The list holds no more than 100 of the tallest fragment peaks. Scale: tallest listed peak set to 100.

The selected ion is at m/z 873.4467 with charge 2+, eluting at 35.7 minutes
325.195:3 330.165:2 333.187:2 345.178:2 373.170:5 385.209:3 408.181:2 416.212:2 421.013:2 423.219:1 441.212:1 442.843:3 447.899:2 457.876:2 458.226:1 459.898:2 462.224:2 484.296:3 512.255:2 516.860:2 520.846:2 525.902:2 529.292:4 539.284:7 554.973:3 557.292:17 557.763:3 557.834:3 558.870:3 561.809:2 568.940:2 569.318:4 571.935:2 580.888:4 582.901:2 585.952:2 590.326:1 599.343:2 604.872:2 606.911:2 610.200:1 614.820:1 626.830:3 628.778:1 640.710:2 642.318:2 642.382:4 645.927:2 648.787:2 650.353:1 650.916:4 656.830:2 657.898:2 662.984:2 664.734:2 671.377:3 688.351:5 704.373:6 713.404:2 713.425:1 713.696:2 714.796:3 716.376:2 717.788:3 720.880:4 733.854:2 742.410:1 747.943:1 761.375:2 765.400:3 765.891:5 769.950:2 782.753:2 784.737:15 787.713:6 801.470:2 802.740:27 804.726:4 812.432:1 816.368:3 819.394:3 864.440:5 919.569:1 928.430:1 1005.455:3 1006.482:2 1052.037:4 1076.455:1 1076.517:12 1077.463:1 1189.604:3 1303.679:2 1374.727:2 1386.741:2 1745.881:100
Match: TDGVALIAWDGGKEASR
Confidence: 0.99
Modifications: none; Calculated mass: 1744.8744 Da; Mass error: +2.5 ppm; Bond coverage: 10 of 16; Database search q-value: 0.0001; Source protein: Universal stress protein family (CCNA_01519, A0A0H3C898); Residues: 149-165; Organism: Caulobacter vibrioides; Precursor neutral mass: 1744.879 Da; Order taken from the database: T1-D2, G3-V4, A5-L6, A15-R17
Marked peaks: 333.19 = y3; 462.22 = y4; 590.33 = y5; 704.37 = y7; 819.39 = y8; 1005.46 = y9; 1076.52 = y10; 1189.60 = y11; 765.40 = y15++; 373.17 = b4; 557.29 = b6; 539.28 = b6-H2O; 733.85 = b15-H2O++; 345.18 = a4; 864.44 = prec-H2O++; 1745.88 = prec

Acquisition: Biological source: Caulobacter vibrioides NA1000. Protease used: trypsin. Instrument used: timsTOF Pro.